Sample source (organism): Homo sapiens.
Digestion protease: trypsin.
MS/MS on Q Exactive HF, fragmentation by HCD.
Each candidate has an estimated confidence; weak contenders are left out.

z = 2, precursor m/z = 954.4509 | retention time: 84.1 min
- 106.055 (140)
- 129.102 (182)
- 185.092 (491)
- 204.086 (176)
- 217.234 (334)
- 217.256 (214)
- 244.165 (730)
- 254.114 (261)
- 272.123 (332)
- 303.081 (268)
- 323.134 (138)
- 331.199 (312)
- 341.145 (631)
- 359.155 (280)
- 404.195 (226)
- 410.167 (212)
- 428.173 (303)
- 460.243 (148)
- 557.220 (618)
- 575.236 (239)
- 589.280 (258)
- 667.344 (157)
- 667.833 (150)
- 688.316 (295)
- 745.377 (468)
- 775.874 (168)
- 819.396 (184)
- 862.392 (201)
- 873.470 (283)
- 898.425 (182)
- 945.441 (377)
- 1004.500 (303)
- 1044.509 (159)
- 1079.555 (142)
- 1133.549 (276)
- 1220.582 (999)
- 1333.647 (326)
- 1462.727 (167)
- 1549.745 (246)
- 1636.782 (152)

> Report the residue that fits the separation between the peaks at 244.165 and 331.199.
For a gap of 87.034, the match is serine (S), with residue mass 87.032.

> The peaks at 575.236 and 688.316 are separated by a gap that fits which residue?
The spacing of 113.080 matches leucine or isoleucine (L/I), whose residue mass is 113.084.

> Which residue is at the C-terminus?
It is lysine (K).

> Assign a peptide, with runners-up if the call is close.
#1 [+42.0106]-AASSSEISEMKGVEESPK (0.99)

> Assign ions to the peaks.
244.17 -> y(2); 331.20 -> y(3); 460.24 -> y(4); 589.28 -> y(5); 745.38 -> y(7); 873.47 -> y(8); 1004.50 -> y(9); 1133.55 -> y(10); 1220.58 -> y(11); 1333.65 -> y(12); 667.34 -> y(12)^2+; 1462.73 -> y(13); 1549.75 -> y(14); 1636.78 -> y(15); 862.39 -> y(16)^2+; 185.09 -> b(2); 272.12 -> b(3); 359.16 -> b(4); 575.24 -> b(6); 688.32 -> b(7); 129.10 -> y(1)-H2O; 254.11 -> b(3)-H2O; 341.15 -> b(4)-H2O; 428.17 -> b(5)-H2O; 557.22 -> b(6)-H2O; 945.44 -> precursor-H2O^2+

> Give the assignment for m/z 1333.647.
What appears at m/z 1333.647 is y(12), namely the last 12 residues (ISEMKGVEESPK), charge 1+.

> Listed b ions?
b2, b3, b4, b6 and b7.

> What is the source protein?
Proline-rich transmembrane protein 2 (PRRT2, Q7Z6L0), residues 2 to 19.